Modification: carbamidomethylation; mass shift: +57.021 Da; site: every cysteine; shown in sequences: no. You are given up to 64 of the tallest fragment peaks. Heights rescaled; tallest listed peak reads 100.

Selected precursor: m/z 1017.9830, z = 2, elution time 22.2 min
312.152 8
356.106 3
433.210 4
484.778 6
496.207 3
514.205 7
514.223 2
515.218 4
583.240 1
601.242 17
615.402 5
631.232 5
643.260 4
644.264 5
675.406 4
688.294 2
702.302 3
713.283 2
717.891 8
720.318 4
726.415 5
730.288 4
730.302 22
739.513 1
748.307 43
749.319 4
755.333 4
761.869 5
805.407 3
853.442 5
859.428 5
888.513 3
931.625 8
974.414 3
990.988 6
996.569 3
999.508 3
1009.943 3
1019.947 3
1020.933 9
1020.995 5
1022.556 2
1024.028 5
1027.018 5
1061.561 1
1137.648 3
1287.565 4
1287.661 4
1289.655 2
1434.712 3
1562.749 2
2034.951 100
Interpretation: SDDPVSFPEPELSYDPLK (90%)
Elemental formula: C92H135N19O33 | Theoretical neutral mass: 2033.9470 Da | Backbone bonds with an ion: 5 of 17 | Protein's organism: Akkermansia muciniphila | Order not shown by the fragments: S1-D3, P4-V5, P8-E9, P10-K18
Peak assignments:
2034.951 → prec
748.307 → b7
730.302 → b7-H2O
601.242 → b6
859.428 → y15²⁺
1287.661 → y11
720.318 → a7
496.207 → b5-H2O
974.414 → b9
1434.712 → y12
514.223 → b5
583.240 → b6-H2O
1061.561 → y9

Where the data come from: The sample was obtained from Akkermansia muciniphila ATCC BAA-835. The study asks how glycans shape growth and protein expression of Akkermansia muciniphila, Bifidobacterium breve and Bifidobacterium longum in monoculture and pairwise co-culture. Cultures were grown anaerobically for 24 h in BHI base medium alone or with glucose + N-acetylglucosamine, mucin or arabinoxylan, with three biological replicates each, and analysed by label-free proteomics. Sample details: strain: ATCC BAA-835; treatment: monoculture; medium: BHI base medium; material: cell pellet; time: 24 h. The protease used was trypsin. Recorded on timsTOF Pro.